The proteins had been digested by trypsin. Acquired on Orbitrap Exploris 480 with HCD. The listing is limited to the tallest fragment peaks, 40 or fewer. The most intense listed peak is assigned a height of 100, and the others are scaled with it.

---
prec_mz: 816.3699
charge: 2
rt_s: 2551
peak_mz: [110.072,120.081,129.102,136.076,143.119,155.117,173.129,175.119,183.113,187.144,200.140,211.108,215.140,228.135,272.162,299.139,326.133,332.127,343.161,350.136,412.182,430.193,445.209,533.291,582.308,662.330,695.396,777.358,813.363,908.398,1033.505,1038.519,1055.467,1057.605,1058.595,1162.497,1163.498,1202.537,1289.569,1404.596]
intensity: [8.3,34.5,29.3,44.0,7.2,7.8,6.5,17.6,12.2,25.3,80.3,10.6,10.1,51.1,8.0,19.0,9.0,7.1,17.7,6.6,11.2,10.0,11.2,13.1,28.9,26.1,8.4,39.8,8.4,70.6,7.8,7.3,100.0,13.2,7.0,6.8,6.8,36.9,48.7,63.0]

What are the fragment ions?
immonium F (120.081), y1+ (175.119), a2+ (200.140), b2-NH3+ (211.108), b2+ (228.135), b3-NH3+ (326.133), internal-DSF-H2O (332.127), b3+ (343.161), internal-DSF (350.136), b4-H2O+ (412.182), b4+ (430.193), y4+ (533.291), y5+ (662.330), y6+ (777.358), y7+ (908.398), y8+ (1055.467), y9+ (1202.537), y10+ (1289.569), y11+ (1404.596)

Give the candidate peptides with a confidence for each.
NLDSFFMDEMQVR (prob. 99%)

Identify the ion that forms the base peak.
At m/z 1055.467: y8+, corresponding to the last 8 residues (FMDEMQVR), charge 1+.

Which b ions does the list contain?
b2, b3 and b4.

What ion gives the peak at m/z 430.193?
m/z 430.193 is due to b4+, that is, the first 4 residues (NLDS), charge 1+.